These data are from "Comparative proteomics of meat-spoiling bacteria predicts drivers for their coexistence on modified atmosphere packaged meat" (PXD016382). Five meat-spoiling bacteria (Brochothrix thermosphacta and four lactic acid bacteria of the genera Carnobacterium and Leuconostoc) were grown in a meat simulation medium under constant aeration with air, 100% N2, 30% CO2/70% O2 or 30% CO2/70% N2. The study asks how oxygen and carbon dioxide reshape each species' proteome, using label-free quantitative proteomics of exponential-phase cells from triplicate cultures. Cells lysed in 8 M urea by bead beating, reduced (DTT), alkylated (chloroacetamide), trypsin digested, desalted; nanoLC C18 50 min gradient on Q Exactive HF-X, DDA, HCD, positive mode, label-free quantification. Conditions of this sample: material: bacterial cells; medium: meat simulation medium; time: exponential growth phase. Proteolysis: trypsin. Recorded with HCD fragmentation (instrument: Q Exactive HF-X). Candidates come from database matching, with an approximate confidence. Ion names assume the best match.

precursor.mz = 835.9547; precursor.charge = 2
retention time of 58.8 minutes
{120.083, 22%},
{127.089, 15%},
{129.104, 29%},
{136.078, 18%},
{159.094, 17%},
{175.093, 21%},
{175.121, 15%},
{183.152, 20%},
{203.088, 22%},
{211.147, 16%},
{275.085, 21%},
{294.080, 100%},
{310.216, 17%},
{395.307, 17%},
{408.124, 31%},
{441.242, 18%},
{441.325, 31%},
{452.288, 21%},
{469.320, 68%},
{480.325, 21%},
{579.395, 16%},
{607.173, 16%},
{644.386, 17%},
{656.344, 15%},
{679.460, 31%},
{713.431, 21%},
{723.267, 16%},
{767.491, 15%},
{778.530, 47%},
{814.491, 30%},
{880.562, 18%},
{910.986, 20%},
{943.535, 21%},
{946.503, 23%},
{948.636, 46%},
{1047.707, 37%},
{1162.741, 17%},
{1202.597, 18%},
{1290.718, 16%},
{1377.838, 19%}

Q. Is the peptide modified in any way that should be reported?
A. Yes, namely carbamidomethylation on C14.

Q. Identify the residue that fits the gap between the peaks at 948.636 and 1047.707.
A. The gap amounts to 99.071; the matching residue is valine (V) at residue mass 99.068.

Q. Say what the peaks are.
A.
294.080	y2
408.124	y3
723.267	y6
1202.597	y11
469.320	b4
679.460	b6
778.530	b7
948.636	b9
1047.707	b10
1162.741	b11
1377.838	b13
607.173	y5-NH3
452.288	b4-NH3
441.325	a4
183.152	int(IP-CO)
211.147	int(IP)
275.085	int(NC[+57.0215])
310.216	int(PIV)
480.325	int(PIVGI)
579.395	int(PIVGIV)

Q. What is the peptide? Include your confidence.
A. {"KLNIPIVGIVDTNC[+57.0215]D": "firm"}